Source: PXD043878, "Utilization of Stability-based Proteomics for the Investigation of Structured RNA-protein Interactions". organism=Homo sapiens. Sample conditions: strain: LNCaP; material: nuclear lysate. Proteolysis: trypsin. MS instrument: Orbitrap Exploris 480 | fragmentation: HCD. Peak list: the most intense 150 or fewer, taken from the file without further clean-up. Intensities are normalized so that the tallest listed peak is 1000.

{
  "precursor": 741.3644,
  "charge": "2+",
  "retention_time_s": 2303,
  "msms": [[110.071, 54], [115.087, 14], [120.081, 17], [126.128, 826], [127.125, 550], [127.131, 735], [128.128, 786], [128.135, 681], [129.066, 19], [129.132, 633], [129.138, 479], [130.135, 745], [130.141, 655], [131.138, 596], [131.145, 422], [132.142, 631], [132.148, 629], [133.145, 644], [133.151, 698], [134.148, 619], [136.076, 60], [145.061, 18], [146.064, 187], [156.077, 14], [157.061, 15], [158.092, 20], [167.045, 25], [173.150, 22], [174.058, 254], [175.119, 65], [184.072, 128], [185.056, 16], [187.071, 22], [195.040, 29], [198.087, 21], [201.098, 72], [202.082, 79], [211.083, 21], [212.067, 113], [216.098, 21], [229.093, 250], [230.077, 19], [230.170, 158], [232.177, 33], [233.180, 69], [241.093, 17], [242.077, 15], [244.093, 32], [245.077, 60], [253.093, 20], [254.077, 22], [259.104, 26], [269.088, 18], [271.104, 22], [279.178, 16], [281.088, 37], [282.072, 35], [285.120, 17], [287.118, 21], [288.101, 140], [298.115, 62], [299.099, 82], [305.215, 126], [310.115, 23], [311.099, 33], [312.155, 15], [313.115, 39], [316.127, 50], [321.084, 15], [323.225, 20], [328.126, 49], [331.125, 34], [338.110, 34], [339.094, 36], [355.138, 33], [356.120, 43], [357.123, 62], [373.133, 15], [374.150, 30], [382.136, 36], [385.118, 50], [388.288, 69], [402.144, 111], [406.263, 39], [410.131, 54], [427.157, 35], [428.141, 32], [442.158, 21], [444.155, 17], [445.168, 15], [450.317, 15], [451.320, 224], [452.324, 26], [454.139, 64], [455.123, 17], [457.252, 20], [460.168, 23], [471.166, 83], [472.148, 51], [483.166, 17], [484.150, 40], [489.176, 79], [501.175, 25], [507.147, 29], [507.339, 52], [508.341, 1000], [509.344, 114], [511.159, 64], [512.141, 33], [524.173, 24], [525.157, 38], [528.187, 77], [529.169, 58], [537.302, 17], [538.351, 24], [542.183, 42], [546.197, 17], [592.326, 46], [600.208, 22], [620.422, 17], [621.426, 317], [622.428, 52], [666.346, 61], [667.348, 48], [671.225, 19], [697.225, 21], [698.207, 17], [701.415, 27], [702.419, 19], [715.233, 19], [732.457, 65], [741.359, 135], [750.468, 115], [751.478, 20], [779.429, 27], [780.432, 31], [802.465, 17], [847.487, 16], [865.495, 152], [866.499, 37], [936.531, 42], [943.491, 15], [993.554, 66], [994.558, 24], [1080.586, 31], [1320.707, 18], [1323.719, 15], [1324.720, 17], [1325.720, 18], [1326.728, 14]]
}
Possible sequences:
1. [Acetyl]-MNNSGADEIGK[TMTpro], almost certain, 99%
Elemental formula: C54[13C]7H101N15[15N]2O23S
Calculated monoisotopic mass: 1480.7152 Da
Matched intensity: 84%
Backbone bonds with an ion: 10 of 10
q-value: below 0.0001
Peak annotations: 126.128 = reporter, 127.125 = reporter, 127.131 = reporter, 128.128 = reporter, 128.135 = reporter, 129.066 = int GA, 129.132 = reporter, 129.138 = reporter, 130.135 = reporter, 130.141 = reporter, 131.138 = reporter, 131.145 = reporter, 132.142 = reporter, 132.148 = reporter, 133.145 = reporter, 133.151 = reporter, 134.148 = reporter, 145.061 = int SG, 146.064 = a1, 174.058 = b1, 184.072 = int NS-H2O, 187.071 = int AD, 198.087 = int SGA-H2O, 201.098 = int NN-CO, 202.082 = int NS, 216.098 = int SGA, 229.093 = int NN, 241.093 = int NSG-H2O, 244.093 = int GAD, 245.077 = int DE, 259.104 = int NSG, 288.101 = b2, 298.115 = int NNS-H2O, 305.215 = cleaved tag, 316.127 = int NNS, 331.125 = int SGAD, 373.133 = int GADE, 374.150 = a3, 385.118 = b3-NH3, 402.144 = b3, 451.320 = y1, 452.324 = y1 iso1, 471.166 = b4-H2O, 472.148 = b4-NH3, 489.176 = b4, 508.341 = y2, 509.344 = y2 iso1, 528.187 = b5-H2O, 529.169 = b5-NH3, 546.197 = b5, 600.208 = b6-NH3, 621.426 = y3, 622.428 = y3 iso1, 715.233 = b7-NH3, 732.457 = y4-H2O, 750.468 = y4, 751.478 = y4 iso1, 847.487 = y5-H2O, 865.495 = y5, 866.499 = y5 iso1, 936.531 = y6, 993.554 = y7, 994.558 = y7 iso1, 1080.586 = y8